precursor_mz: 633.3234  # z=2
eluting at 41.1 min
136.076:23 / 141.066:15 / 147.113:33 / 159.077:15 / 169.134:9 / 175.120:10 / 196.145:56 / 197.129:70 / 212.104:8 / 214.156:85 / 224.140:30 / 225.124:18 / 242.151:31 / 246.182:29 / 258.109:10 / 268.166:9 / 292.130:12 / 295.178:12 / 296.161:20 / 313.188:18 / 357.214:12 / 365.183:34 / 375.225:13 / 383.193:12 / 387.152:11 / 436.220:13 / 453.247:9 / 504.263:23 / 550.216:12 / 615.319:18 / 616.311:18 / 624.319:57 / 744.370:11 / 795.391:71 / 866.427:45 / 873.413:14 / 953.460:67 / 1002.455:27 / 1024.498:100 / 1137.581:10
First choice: QLASAYQEEVK, high, 99%
Modified residues: none | Molecular formula: C55H88N14O20 | Theoretical neutral mass: 1264.6299 Da | Share of listed intensity explained: 79% | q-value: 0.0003 | Order not fixed by the main ion series: Y6-Q7
Peak labels: 136.076 -> imm(Y), 141.066 -> int. AS-H2O, 147.113 -> y(1)+, 159.077 -> int. AS, 214.156 -> a(2)+, 224.140 -> b(2)-H2O+, 225.124 -> b(2)-NH3+, 242.151 -> b(2)+, 246.182 -> y(2)+, 258.109 -> int. QE, 292.130 -> int. YQ, 295.178 -> b(3)-H2O+, 296.161 -> b(3)-NH3+, 313.188 -> b(3)+, 357.214 -> y(3)-H2O+, 375.225 -> y(3)+, 383.193 -> b(4)-NH3+, 387.152 -> int. QEE, 453.247 -> b(5)-H2O+, 504.263 -> y(4)+, 550.216 -> int. YQEE, 616.311 -> b(6)-H2O+, 624.319 -> precursor-H2O++, 744.370 -> b(7)-H2O+, 795.391 -> y(6)+, 866.427 -> y(7)+, 873.413 -> b(8)-H2O+, 953.460 -> y(8)+, 1002.455 -> b(9)-H2O+, 1024.498 -> y(9)+, 1137.581 -> y(10)+

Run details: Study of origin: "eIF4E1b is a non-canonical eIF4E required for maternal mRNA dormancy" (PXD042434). The sample analysed here came from Danio rerio. The digest was prepared with trypsin. How were the ions fragmented? By HCD.